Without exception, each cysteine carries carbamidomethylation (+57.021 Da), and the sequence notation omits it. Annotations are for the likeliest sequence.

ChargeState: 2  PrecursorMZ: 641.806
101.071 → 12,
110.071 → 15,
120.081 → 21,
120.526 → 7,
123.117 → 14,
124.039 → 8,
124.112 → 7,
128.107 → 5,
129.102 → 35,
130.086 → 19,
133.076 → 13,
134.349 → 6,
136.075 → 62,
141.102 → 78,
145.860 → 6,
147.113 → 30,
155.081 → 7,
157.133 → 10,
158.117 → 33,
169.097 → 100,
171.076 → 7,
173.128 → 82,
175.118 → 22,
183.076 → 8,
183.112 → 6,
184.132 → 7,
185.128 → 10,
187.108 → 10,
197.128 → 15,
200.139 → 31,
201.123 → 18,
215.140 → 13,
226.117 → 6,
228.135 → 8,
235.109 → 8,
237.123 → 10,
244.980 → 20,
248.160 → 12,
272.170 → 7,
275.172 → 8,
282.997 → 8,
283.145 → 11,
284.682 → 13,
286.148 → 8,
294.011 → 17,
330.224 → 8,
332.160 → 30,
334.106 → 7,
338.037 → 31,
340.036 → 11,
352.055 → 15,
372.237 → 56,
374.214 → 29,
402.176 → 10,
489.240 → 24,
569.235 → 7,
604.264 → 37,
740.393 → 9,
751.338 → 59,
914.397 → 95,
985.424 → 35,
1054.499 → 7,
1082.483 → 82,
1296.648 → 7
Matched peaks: y1 at 175.12, y3 at 374.21, y4 at 489.24, y5 at 604.26, y6 at 751.34, y7 at 914.40, y8 at 985.42, y9 at 1082.48, b2 at 201.12, y2-17 at 286.15, b2-18 at 183.11, a2 at 173.13, int. PA-28 at 141.10, int. PA at 169.10, int. VP at 197.13, int. AY at 235.11, int. PAY at 332.16, Q immonium at 101.07, F immonium at 120.08, Y immonium at 136.08
Rank 1: TVPAYFDDAQR
ID confidence: 99%
Lower-ranked matches: none close
Modifications: none; Matched intensity: 58%; Observed mass: 1281.597 Da

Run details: Organism: Saccharomycopsis capsularis. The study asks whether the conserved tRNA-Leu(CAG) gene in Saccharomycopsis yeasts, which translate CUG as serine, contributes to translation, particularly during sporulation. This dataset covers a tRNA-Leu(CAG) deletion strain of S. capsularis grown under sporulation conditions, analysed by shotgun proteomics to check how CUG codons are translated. Recorded for this sample: strain: NRRL Y-17639; genotype: tRNA-Leu(CAG) deletion; material: cells; treatment: sporulation condition; medium: YM agar; time: 24 days at 25 °C. Protein digestion was performed with trypsin. Mass spectrometer: Q Exactive. These are deconvoluted peaks, so an ion of higher charge, the precursor included, can appear at its 1+ m/z.